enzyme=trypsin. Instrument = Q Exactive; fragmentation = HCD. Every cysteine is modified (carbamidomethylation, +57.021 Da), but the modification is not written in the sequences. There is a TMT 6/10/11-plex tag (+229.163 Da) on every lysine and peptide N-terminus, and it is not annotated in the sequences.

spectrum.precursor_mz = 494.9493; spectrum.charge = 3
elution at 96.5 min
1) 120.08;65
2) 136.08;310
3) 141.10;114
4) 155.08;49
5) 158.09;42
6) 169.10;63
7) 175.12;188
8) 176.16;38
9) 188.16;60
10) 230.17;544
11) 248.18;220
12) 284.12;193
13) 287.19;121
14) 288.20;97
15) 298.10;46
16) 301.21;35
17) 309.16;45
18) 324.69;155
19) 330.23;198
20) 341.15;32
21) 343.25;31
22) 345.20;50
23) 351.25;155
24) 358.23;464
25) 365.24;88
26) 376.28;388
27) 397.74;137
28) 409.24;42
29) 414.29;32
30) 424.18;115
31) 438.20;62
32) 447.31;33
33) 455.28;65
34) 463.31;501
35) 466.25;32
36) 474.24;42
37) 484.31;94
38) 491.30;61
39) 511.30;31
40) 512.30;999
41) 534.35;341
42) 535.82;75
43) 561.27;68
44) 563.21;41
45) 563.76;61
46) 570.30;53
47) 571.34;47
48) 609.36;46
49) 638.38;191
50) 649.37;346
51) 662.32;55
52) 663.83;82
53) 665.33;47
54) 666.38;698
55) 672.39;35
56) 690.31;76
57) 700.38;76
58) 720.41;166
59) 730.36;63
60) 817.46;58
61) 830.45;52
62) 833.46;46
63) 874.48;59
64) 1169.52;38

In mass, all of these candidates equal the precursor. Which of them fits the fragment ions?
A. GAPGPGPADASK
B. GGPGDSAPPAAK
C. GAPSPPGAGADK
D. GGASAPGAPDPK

GAPGPGPADASK, listed as A. Matching b and y ions: 14 for A, 3 for B, 5 for C and 2 for D.

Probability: 0.99
Labelled peaks: [(141.10, "internal AP-CO"), (155.08, "internal PG"), (169.10, "internal AP"), (230.17, "tag ion"), (284.12, "internal PAD"), (287.19, "b1"), (309.16, "internal PGPG"), (330.23, "a2"), (341.15, "internal GPAD"), (358.23, "b2"), (376.28, "y1"), (409.24, "y6^2+"), (438.20, "internal PGPAD"), (455.28, "b3"), (463.31, "y2"), (484.31, "a4"), (512.30, "b4"), (534.35, "y3"), (609.36, "b5"), (638.38, "a6"), (649.37, "y4"), (666.38, "b6"), (720.41, "y5"), (817.46, "y6"), (874.48, "y7")]